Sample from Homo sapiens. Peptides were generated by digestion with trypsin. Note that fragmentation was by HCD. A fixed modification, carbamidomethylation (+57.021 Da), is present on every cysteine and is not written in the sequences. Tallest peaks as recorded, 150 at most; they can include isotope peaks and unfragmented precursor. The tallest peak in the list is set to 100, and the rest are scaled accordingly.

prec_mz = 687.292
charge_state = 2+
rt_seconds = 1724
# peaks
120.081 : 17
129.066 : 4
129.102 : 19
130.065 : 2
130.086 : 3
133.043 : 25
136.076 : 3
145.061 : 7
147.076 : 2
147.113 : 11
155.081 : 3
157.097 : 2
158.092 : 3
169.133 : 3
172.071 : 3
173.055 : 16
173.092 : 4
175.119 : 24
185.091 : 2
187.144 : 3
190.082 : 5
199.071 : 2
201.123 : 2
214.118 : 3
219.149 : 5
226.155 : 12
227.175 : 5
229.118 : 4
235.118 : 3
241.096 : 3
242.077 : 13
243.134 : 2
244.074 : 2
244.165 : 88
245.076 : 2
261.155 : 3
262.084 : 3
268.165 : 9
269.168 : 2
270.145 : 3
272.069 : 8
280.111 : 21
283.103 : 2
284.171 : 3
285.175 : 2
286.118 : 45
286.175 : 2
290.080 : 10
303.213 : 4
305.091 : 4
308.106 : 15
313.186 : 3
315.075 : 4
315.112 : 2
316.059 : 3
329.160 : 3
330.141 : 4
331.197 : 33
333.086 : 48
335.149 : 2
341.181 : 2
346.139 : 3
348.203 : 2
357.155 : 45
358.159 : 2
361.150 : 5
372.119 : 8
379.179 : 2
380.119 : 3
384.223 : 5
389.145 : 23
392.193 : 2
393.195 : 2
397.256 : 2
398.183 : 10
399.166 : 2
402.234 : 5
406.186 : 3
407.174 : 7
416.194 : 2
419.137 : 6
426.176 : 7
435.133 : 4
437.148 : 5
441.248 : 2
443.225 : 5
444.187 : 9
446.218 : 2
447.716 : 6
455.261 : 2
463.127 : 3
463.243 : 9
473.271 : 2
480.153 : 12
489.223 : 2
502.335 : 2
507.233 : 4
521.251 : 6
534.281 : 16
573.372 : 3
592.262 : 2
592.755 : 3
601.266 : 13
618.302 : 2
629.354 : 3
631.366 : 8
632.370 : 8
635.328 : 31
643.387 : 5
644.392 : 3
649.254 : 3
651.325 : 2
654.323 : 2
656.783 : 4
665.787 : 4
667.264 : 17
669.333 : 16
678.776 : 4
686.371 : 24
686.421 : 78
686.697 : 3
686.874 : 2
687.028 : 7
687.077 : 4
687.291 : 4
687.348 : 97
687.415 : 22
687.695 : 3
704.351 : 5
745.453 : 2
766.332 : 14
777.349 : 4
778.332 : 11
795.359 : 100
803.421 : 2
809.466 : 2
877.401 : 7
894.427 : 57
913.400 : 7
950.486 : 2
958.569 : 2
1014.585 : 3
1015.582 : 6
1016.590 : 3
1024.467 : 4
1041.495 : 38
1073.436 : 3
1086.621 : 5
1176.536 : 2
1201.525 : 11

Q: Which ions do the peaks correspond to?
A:
147.113,y1+ +K
303.213,y2+ +R
463.243,y3+ +C
534.281,y4+ +A
635.328,y5+ +T
795.359,y6+ +C
398.183,y6++
894.427,y7+ +V
447.716,y7++
1041.495,y8+ +F
521.251,y8++
1201.525,y9+ +C
601.266,y9++
173.055,b1+ +[+43.0058]-E
333.086,b2+ +C
480.153,b3+ +F
129.102,y1-H2O+
130.086,y1-NH3+
446.218,y3-NH3+
618.302,y5-NH3+
777.349,y6-H2O+
778.332,y6-NH3+
877.401,y7-NH3+
1024.467,y8-NH3+
592.262,y9-H2O++
592.755,y9-NH3++
315.075,b2-H2O+
145.061,a1+
305.091,a2+
678.776,p-NH3++
687.291,p++
155.081,int. TA-H2O
173.092,int. TA
244.074,int. CT-H2O
262.084,int. CT
280.111,int. CF-CO
308.106,int. CF
361.150,int. VCT
407.174,int. CFV
489.223,int. TACR
120.081,imm. F
133.043,imm. C(cam)

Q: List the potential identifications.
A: [+43.0058]-ECFVCTACRK, 99%

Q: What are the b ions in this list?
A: b1, b2 and b3.